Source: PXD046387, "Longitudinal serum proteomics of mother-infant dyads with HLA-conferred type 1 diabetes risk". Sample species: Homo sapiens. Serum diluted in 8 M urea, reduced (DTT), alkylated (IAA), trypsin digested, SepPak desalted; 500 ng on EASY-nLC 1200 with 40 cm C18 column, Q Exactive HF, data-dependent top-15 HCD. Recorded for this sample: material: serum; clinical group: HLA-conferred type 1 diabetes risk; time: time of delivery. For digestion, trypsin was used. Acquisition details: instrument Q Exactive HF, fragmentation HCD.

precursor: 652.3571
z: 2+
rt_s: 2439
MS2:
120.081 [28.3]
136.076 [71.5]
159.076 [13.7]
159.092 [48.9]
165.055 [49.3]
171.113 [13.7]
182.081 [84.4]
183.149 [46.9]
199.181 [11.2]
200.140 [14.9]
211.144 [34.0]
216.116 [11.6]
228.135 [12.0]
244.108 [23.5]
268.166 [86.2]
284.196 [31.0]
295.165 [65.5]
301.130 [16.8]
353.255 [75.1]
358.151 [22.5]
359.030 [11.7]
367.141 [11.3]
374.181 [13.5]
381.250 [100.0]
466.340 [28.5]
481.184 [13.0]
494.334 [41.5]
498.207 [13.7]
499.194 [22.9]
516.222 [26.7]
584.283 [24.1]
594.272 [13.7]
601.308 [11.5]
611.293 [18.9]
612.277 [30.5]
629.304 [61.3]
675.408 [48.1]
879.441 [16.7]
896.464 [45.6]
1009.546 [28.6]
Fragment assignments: imm(Y) (136.076) | b2 (159.076) | imm(W) (159.092) | internal-IG (171.113) | y1 (182.081) | internal-IP-CO (183.149) | internal-NI-CO (200.140) | internal-IP (211.144) | internal-NI (228.135) | internal-GW (244.108) | internal-PIG (268.166) | internal-IGL (284.196) | y2 (295.165) | internal-WN (301.130) | internal-GWN (358.151) | internal-IPIG (381.250) | internal-PIGLL (494.334) | b5-H2O (498.207) | b5-NH3 (499.194) | b5 (516.222) | a6 (601.308) | b6-H2O (611.293) | b6-NH3 (612.277) | b6 (629.304) | y6 (675.408) | b9-NH3 (879.441) | b9 (896.464) | b10 (1009.546)
Likeliest peptide: SAGWNIPIGLLY
Confidence: very strong, 99%
PTMs: none; Elemental formula: C63H94N14O16; Monoisotopic mass: 1302.6972 Da; Intensity explained: 78%; Bonds covered: 6 of 11; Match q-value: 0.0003; Protein: Serotransferrin (TF, P02787); Order not shown by the fragments: S1-A2, G3-N5, P7-G9